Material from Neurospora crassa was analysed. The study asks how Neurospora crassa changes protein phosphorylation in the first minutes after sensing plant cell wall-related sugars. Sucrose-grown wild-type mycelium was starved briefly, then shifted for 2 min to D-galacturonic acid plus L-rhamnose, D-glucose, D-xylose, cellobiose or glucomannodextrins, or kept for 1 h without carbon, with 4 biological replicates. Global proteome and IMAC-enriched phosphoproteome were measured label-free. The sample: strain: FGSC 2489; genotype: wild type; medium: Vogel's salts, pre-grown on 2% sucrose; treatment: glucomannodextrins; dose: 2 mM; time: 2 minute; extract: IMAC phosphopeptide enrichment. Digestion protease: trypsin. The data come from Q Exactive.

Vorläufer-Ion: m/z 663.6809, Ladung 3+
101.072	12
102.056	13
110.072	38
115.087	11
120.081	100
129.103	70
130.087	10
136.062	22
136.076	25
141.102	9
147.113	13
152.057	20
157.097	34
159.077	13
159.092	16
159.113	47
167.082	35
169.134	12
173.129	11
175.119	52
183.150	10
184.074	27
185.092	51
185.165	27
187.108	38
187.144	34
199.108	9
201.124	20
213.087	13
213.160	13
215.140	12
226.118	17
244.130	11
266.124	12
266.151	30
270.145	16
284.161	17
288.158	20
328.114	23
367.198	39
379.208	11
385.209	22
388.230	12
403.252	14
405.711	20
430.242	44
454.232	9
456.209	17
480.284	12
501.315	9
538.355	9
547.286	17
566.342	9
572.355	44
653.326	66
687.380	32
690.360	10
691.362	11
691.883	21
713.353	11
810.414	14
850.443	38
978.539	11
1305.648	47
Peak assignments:
175.119 → y1 +R
388.230 → y3 +VN
501.315 → y4 +L
572.355 → y5 +A
687.380 → y6 +D
850.443 → y7 +Y
978.539 → y8 +K
547.286 → y9++ +D
1305.648 → y11 +PD
653.326 → y11++
187.108 → b2 +VS
284.161 → b3 +P
266.151 → b3-H2O
159.113 → a2
270.145 → SVT-H2O internal
288.158 → SVT internal
328.114 → PDD internal
385.209 → PSVT internal
456.209 → PDDK internal
136.076 → immonium Y
Possible sequences: {"VSPSVTIPDDKYDALVNR": "confident, 99%"}
Mods: none
Formula: C87H141N23O30
Calculated mass: 1988.0215 Da
Explained intensity: 39%
Cleavages seen: 11 of 17
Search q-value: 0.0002
Protein match: Malate dehydrogenase (tca-16, U9WGI5)
Protein positions: 191-208
Order taken from the database: V1-S2, S4-I7, P8-D9, V16-N17